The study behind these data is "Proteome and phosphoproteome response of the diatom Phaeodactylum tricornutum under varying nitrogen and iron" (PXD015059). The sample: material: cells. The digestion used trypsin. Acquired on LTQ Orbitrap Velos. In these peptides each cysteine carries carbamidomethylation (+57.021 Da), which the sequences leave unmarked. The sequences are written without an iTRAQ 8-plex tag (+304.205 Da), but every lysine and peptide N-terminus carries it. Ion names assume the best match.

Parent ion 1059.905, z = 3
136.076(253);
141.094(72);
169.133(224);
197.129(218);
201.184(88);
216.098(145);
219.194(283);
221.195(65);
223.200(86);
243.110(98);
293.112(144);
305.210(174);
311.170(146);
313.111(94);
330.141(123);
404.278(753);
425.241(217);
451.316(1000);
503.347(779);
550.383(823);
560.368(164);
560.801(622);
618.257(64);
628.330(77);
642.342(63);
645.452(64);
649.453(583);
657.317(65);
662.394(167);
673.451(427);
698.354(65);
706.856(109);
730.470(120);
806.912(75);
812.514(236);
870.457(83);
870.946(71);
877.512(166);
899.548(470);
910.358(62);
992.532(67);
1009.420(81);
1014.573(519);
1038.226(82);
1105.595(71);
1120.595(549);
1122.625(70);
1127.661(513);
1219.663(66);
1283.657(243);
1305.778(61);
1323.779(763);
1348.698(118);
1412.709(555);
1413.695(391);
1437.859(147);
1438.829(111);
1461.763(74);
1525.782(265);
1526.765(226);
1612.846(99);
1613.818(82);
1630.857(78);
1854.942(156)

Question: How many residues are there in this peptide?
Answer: It contains 23 residues.

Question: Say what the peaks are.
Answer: 136.076 -> imm Y | 169.133 -> int(PV-CO) | 197.129 -> int(PV) | 216.098 -> int(SQ) | 243.110 -> int(QN) | 293.112 -> int(EY) | 305.210 -> whole tag | 311.170 -> int(NPV) | 330.141 -> int(SQN) | 404.278 -> b1+ | 425.241 -> int(PVLD) | 451.316 -> y1+ | 503.347 -> b2+ | 550.383 -> y2+ | 560.368 -> b3+ | 649.453 -> y3+ | 662.394 -> y9++ | 673.451 -> b4+ | 730.470 -> b5+ | 812.514 -> y4+ | 877.512 -> b6+ | 899.548 -> y5+ | 1014.573 -> y6+ | 1120.595 -> b8+ | 1127.661 -> y7+ | 1219.663 -> b9-CH4SO+ | 1283.657 -> b9+ | 1305.778 -> y9-H2O+ | 1323.779 -> y9+ | 1348.698 -> b10-CH4SO+ | 1412.709 -> b10+ | 1525.782 -> b11+

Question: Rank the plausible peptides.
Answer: VVGLGM[+15.9949]NEYELSQNPVLDSYVVK (prob. 99%)

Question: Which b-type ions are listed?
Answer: b1, b2, b3, b4, b5, b6, b8, b9, b10 and b11.

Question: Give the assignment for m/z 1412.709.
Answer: Identity of m/z 1412.709: b10+ - the first 10 residues (VVGLGMNEYE), charge 1+.

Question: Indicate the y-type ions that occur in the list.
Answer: y1, y2, y3, y4, y5, y6, y7 and y9.

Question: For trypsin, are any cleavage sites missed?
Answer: It has none.